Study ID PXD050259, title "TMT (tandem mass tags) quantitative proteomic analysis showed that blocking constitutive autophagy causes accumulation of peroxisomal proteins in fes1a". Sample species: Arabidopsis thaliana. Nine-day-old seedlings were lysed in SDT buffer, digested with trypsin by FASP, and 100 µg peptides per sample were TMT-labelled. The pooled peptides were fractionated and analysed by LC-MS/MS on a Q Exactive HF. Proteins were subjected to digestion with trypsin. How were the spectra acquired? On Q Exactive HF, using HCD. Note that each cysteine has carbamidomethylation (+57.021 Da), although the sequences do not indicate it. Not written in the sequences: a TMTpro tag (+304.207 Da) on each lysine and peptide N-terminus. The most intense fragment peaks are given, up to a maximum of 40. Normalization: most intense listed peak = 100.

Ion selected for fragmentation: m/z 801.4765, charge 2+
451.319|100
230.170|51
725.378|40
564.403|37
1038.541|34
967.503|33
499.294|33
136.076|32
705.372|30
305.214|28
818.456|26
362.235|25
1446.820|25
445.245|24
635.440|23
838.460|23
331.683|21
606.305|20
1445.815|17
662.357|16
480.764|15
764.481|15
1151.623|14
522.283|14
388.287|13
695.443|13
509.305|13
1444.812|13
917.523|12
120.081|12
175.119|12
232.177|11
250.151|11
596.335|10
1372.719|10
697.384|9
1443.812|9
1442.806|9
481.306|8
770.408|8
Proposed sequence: GFSEIEAIK (prob. 99%)
Modified residues: only the fixed ones | Calculated mass: 1600.9322 Da | Error: +3.9 ppm | Matched intensity: 49% | Cleavages seen: 8 of 8 | Precursor neutral mass: 1600.938 Da
What each peak is:
- 451.319: y1
- 725.378: b4
- 564.403: y2
- 1038.541: b7
- 967.503: b6
- 305.214: intact tag
- 362.235: b1
- 635.440: y3
- 838.460: b5
- 764.481: y4
- 1151.623: b8
- 509.305: b2
- 120.081: imm(F)
- 596.335: b3
- 697.384: a4
- 481.306: a2